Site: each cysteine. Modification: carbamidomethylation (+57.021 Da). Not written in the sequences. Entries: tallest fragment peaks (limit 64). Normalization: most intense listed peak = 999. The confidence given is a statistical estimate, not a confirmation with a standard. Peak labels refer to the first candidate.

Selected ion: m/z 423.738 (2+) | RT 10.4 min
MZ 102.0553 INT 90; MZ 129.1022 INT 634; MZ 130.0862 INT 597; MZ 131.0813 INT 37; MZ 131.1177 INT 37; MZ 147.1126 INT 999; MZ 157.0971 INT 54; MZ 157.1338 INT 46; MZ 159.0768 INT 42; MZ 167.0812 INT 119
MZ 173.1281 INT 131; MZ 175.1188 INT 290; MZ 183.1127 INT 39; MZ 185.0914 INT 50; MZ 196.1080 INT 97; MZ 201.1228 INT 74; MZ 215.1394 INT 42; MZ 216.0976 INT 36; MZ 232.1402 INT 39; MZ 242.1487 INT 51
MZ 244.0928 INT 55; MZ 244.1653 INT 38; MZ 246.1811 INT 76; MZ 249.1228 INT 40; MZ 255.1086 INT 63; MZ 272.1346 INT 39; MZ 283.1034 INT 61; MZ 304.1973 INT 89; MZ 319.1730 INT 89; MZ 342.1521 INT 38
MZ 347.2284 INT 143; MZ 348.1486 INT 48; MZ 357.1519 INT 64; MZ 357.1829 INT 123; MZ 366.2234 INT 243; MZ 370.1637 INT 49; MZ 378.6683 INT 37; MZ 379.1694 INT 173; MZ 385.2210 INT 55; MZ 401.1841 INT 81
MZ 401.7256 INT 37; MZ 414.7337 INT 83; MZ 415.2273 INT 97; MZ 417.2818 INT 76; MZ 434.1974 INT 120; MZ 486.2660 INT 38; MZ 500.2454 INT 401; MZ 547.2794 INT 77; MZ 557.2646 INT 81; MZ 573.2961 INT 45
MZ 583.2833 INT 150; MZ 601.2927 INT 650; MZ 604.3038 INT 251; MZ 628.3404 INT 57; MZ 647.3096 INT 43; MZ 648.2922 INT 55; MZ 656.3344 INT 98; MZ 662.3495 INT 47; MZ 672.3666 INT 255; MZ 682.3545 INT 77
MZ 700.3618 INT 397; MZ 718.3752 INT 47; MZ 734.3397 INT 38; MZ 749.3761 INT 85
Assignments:
ion	m/z
y1 +K	147.1126
y2 +V	246.1811
y3 +T	347.2284
y6²⁺ +RID	366.2234
b2 +DR	272.1346
b3 +I	385.2210
b4 +D	500.2454
b5 +T	601.2927
b6 +V	700.3618
y1-H2O	129.1022
y1-NH3	130.0862
b2-NH3	255.1086
b5-H2O	583.2833
b6-H2O	682.3545
a5	573.2961
a6	672.3666
precursor-H2O²⁺	414.7337
precursor-NH3²⁺	415.2273
internal TV-CO	173.1281
internal TV-H2O	183.1127
internal TV	201.1228
internal RIDT	486.2660
Proposed peptides: {"DRIDTVK": "99%"}
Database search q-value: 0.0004; Neutral mass: 845.461 Da

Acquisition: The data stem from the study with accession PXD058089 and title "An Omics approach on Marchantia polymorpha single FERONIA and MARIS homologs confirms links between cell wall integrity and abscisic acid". Species of origin: Marchantia polymorpha. Experimental condition: run type: fraction series; material: thallus with rhizoids; pooled conditions: Tak-1, Tak-2, Mpfer-1, Mpmri-1; extract: strong cation exchange fractionation; fraction: SCX fraction 5. Proteolysis: trypsin. The mass spectrometer used was Q Exactive Plus, with HCD as the fragmentation method.